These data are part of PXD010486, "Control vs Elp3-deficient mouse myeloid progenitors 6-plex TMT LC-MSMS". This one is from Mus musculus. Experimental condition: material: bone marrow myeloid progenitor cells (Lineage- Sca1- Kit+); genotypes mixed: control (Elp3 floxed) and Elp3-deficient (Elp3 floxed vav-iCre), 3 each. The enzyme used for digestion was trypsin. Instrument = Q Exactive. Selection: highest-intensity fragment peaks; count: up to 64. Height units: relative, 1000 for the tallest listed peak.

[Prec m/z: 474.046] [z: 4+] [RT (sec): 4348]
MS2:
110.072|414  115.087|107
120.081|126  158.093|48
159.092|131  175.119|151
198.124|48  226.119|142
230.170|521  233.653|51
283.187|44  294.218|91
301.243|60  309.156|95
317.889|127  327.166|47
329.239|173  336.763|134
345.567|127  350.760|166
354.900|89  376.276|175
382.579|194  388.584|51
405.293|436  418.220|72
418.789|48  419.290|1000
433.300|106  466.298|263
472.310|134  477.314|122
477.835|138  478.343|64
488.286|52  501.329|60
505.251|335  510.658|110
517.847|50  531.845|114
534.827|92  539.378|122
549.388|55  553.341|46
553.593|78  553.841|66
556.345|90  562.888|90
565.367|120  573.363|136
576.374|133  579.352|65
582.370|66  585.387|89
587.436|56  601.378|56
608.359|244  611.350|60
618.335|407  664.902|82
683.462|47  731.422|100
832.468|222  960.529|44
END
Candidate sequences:
1) [TMT6plex]-VHVIFN[Deamidated]YK[TMT6plex]GK[TMT6plex], 99%
Molecular formula: C82[13C]12H148N17[15N]3O20; Calculated mass: 1892.1492 Da; Matched intensity: 29%; Backbone bonds with an ion: 8 of 9; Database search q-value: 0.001; From protein: Calreticulin (Calr, P14211); Organism: Mus musculus
Fragment ions:
| m/z | ion |
|---|---|
| 230.170 | tag ion |
| 110.072 | imm. H |
| 466.298 | b2 |
| 608.359 | y6++ |
| 376.276 | y1 |
| 329.239 | b1 |
| 120.081 | imm. F |
| 477.314 | y4++ |
| 565.367 | b3 |
| 433.300 | y2 |
| 534.827 | y5++ |
| 664.902 | y7++ |
| 301.243 | a1 |
| 233.653 | b2++ |
| 283.187 | b3++ |